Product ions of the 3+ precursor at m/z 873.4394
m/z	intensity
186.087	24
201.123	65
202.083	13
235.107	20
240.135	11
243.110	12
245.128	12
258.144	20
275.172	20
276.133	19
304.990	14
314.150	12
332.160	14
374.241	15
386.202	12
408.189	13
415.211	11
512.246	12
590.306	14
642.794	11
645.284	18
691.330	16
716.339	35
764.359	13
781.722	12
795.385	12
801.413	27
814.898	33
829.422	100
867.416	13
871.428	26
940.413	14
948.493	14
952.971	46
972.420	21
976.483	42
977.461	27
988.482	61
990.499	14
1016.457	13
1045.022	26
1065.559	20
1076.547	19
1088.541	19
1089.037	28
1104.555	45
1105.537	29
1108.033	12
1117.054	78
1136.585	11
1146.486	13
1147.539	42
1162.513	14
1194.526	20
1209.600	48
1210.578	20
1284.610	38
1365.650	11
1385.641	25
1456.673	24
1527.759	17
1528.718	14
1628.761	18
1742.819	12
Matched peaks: 1117.05 y21²⁺, 201.12 b2, 988.48 y18²⁺, 1209.60 y23²⁺, 952.97 y17²⁺, 1147.54 y10, 1284.61 y11, 814.90 y15²⁺, 1089.04 y20²⁺ M+1, 977.46 y8, 1045.02 y19²⁺, 871.43 y16²⁺, 1385.64 y12, 186.09 internal GQ, 1456.67 y13, 235.11 internal AY, 258.14 b3, 1088.54 y20²⁺, 1628.76 y15, 1527.76 y14, 374.24 y3, 590.31 y5, 867.42 parent-H2O³⁺, 764.36 y14²⁺, 386.20 b4, 512.25 b6-H2O, 1108.03 y21-H2O²⁺, 243.11 internal GQG, 642.79 y11²⁺, 240.14 b3-H2O
Sequence: SLGQGSLAYLTAATHGLEEESENIK
How sure: 0.99
Runners-up: none found
Modifications: none
Elemental formula: C112H180N30O42
Monoisotopic mass: 2617.2871 Da
Explained intensity: 54%
Order taken from the database: S1-L2, G16-L17, S21-E22, N23-K25

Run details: Enzyme: trypsin. The instrument in this experiment was Q Exactive HF-X; ions were fragmented by HCD.